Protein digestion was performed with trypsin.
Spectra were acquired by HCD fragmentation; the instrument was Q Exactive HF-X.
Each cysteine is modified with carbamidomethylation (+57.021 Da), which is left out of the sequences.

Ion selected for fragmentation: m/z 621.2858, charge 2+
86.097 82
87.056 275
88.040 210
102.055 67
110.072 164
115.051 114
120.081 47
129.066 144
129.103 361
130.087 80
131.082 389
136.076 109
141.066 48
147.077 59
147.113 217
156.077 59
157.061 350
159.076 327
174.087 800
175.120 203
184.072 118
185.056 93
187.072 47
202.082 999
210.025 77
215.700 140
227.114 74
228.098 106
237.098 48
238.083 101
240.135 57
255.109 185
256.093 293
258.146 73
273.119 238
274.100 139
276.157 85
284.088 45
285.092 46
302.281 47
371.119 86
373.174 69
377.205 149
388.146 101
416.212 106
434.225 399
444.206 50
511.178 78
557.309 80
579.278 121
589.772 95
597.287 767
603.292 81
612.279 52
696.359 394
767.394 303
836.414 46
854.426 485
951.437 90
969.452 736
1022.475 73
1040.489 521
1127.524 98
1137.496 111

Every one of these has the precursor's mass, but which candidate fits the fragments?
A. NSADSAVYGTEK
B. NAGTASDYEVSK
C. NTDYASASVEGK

A

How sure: 99%
Peaks accounted for:
a1: 87.056
immonium D: 88.040
immonium E: 102.055
y1-H2O: 129.103
y1-NH3: 130.087
SA-CO internal: 131.082
immonium Y: 136.076
SA-H2O internal: 141.066
y1: 147.113
SA internal: 159.076
a2: 174.087
b2-H2O: 184.072
b2-NH3: 185.056
AD internal: 187.072
b2: 202.082
b3-H2O: 255.109
b3-NH3: 256.093
y2-H2O: 258.146
b3: 273.119
y2: 276.157
b4-NH3: 371.119
DSAV internal: 373.174
y3: 377.205
b4: 388.146
y4-H2O: 416.212
y4: 434.225
y5-H2O: 579.278
y5: 597.287
precursor-H2O++: 612.279
y6: 696.359
y7: 767.394
y8-H2O: 836.414
y8: 854.426
y9-H2O: 951.437
y9: 969.452
y10-H2O: 1022.475
y10: 1040.489
y11: 1127.524